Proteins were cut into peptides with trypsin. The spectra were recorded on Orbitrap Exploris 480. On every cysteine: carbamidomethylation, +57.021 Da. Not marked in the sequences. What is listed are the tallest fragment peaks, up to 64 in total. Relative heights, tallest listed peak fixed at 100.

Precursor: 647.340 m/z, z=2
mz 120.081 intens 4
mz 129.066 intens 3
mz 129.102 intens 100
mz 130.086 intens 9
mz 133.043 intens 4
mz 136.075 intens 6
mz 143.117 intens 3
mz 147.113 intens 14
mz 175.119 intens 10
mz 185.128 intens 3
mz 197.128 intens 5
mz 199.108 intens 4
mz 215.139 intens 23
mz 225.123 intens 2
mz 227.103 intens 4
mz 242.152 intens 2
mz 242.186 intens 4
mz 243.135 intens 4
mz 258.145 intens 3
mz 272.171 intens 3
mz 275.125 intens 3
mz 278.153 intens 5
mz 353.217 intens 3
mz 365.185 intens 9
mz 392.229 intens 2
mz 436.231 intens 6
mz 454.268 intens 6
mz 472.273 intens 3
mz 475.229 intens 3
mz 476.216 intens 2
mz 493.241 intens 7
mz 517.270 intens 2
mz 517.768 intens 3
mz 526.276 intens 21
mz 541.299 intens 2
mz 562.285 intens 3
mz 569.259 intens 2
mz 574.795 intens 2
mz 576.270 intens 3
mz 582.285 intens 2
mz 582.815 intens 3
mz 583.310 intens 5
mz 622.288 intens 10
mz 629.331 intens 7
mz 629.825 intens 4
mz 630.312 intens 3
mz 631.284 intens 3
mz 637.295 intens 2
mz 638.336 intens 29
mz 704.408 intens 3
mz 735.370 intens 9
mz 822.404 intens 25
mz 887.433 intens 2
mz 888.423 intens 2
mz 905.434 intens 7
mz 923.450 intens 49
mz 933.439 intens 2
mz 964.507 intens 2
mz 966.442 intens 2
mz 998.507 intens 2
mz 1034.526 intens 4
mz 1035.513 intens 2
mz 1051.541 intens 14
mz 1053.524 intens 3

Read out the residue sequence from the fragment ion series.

The precursor, m/z 647.340 with charge state 2+, has neutral mass 1292.665 Da.

y series, read from the C-terminus, starting from water plus a proton (19.018):
y1 147.113: +128.095 = K
y2 278.153: +131.040 = M
y3 365.185: +87.032 = S
y4 493.241: +128.056 = Q
y5 622.288: +129.047 = E
y6 735.370: +113.082 = L/I
y7 822.404: +87.034 = S
y8 923.450: +101.046 = T
y9 1051.541: +128.091 = K
Intact peptide (MH+) less the final y ion: 242.13 = maybe E + L/I, or K + N; order not shown

b ions: N-terminus first, starting mass one proton (1.007):
b2 243.135: +242.128 = maybe E + L/I, or K + N; order not shown
b4 472.273: +229.138 = maybe K + T; order not shown

What the steps support is <242.128>KTSLEQSMK; they leave the rest open. I and L are not distinguished.

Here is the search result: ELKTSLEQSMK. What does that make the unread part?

- EL: calculated 242.127, observed 242.128
Calculated mass 1292.665 Da; observed 1292.665 Da.

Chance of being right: 99%
Fragment annotation: y1 147.11, y2 278.15, y3 365.19, y4 493.24, y5 622.29, y6 735.37, y7 822.40, y8 923.45, y9 1051.54, y9(2+) 526.28, y10(2+) 582.82, b2 243.14, b4 472.27, y1-H2O 129.10, y1-NH3 130.09, y4-H2O 475.23, y4-NH3 476.22, y8-H2O 905.43, y9-NH3 1034.53, y9-H2O(2+) 517.27, y9-NH3(2+) 517.77, b2-H2O 225.12, b3-H2O 353.22, b4-H2O 454.27, b5-H2O 541.30, b9-H2O 998.51, a2 215.14, p-H2O(2+) 638.34, internal LK 242.19